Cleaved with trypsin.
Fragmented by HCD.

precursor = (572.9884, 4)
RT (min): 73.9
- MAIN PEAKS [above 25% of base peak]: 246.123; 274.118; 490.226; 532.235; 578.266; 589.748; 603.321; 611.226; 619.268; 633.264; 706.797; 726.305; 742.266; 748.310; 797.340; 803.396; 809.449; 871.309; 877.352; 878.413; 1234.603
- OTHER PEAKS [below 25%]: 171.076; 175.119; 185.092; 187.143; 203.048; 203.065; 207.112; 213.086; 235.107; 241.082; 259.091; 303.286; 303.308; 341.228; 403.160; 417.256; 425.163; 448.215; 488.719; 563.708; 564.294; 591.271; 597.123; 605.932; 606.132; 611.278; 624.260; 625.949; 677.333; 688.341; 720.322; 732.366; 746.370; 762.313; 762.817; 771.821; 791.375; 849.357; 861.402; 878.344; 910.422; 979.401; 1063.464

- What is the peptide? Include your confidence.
  RIAC[Methylthio]EEEFSDSDEEGEGGRK 99%

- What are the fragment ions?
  {"y_4": 417.256, "y_6": 603.321, "y_7": 732.366, "y_8": 861.402, "y_9^2+": 488.719, "y_10": 1063.464, "y_10^2+": 532.235, "y_11^2+": 589.748, "y_12^2+": 633.264, "y_13^2+": 706.797, "b_3": 341.228, "b_4": 490.226, "b_5": 619.268, "b_6": 748.310, "b_7": 877.352, "y_12-H2O^2+": 624.260, "y_14-H2O^2+": 762.313, "a_5": 591.271, "a_7": 849.357, "y_14-H2O^2+ isotope": 762.817}

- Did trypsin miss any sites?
  2, on the C-terminal side of R1 and R19.